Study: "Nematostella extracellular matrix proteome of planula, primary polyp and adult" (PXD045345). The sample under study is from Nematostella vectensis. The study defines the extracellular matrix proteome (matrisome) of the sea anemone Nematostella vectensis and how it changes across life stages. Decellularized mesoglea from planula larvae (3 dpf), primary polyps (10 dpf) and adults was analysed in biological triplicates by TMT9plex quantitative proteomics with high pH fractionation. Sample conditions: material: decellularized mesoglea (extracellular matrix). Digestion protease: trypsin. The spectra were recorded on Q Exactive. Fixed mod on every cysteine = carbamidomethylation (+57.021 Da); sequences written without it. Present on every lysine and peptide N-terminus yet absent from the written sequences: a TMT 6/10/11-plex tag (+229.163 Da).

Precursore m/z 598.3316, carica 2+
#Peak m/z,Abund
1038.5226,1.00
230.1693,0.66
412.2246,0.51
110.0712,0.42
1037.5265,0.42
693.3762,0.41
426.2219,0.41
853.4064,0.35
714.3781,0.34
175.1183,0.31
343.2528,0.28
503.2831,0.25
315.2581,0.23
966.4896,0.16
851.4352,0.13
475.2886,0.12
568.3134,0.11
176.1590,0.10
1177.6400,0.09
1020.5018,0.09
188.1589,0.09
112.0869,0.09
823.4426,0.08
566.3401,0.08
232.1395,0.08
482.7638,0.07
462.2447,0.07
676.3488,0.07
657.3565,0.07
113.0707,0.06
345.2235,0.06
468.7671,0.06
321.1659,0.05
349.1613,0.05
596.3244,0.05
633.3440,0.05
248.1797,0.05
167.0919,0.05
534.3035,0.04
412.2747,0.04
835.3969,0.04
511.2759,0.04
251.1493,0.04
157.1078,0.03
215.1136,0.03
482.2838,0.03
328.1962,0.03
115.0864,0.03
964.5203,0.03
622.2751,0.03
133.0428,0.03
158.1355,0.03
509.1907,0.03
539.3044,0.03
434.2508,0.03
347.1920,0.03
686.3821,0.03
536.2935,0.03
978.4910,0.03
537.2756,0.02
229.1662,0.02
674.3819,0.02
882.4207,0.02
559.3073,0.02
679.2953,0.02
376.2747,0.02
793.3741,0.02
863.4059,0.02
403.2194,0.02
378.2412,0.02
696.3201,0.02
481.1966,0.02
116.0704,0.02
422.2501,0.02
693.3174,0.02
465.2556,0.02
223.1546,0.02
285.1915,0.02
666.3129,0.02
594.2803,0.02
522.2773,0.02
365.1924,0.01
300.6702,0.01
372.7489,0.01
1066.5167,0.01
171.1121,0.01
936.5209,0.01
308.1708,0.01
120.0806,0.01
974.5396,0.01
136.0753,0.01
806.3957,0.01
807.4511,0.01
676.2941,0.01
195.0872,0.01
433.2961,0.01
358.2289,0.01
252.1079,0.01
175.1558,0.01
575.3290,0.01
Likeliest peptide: LCPGGHLGR [confident, 99%]
Precursor mass error: -0.7 ppm
Share of listed intensity explained: 58%
From protein: Large ribosomal subunit protein uL4 C-terminal domain-containing protein (NEMVEDRAFT_v1g237610, A7SZ61)
Protein's organism: Nematostella vectensis
Interpreted peaks:
110.0712,imm H
112.0869,imm R-17
133.0428,imm C(cam)
157.1078,y1-18
167.0919,int. GH-28
171.1121,int. LG
175.1183,y1
195.0872,int. GH
215.1136,y2-17
223.1546,int. HL-28
230.1693,cleaved tag
232.1395,y2
251.1493,int. HL
252.1079,int. GGH
308.1708,int. GHL
315.2581,a1
328.1962,y3-17
343.2528,b1
345.2235,y3
347.1920,y7(2+)
349.1613,int. PGGH
365.1924,int. GGHL
426.2219,b6(2+)
462.2447,int. PGGHL
465.2556,y4-17
475.2886,a2
482.2838,y4
482.7638,b7(2+)
503.2831,b2
511.2759,b8(2+)
522.2773,y5-17
539.3044,y5
596.3244,y6
657.3565,b4
676.3488,y7-17
686.3821,a5
693.3762,y7
714.3781,b5
823.4426,a6
851.4352,b6
853.4064,y8
936.5209,a7
964.5203,b7